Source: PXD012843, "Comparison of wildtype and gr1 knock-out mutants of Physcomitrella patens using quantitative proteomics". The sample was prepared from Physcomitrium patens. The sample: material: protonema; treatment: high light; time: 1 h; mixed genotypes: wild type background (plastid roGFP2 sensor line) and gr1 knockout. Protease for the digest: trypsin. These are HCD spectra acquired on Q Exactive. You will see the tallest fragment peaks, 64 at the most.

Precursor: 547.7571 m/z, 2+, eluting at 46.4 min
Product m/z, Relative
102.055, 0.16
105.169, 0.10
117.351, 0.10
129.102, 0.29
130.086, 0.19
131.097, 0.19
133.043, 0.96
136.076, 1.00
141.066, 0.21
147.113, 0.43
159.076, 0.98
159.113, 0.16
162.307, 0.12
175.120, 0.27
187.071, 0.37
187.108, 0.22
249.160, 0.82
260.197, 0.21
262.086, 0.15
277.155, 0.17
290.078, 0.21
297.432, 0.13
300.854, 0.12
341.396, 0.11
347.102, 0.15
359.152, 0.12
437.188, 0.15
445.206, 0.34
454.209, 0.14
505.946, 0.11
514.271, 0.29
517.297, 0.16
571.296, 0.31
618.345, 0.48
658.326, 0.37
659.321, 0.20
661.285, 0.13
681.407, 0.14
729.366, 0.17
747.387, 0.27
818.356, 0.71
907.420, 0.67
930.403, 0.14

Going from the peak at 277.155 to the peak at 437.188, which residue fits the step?
Observed 160.033, residue mass 160.031, matched to cysteine (C) with carbamidomethylation.

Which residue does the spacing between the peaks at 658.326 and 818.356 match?
For a gap of 160.030, the match is cysteine (C) with carbamidomethylation, with residue mass 160.031.

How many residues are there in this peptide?
It has 10 residues.

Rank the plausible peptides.
YLC[Carbamidomethyl]SGPGANR
Certainty: high
Could also be: none

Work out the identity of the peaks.
175.12: y1 +R
514.27: y5
571.30: y6 +G
658.33: y7 +S
818.36: y8 +C[Carbamidomethyl]
277.16: b2 +YL
437.19: b3 +C[Carbamidomethyl]
249.16: a2
133.04: C(cam) immonium
136.08: Y immonium

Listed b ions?
b2 and b3.

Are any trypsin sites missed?
No site was missed.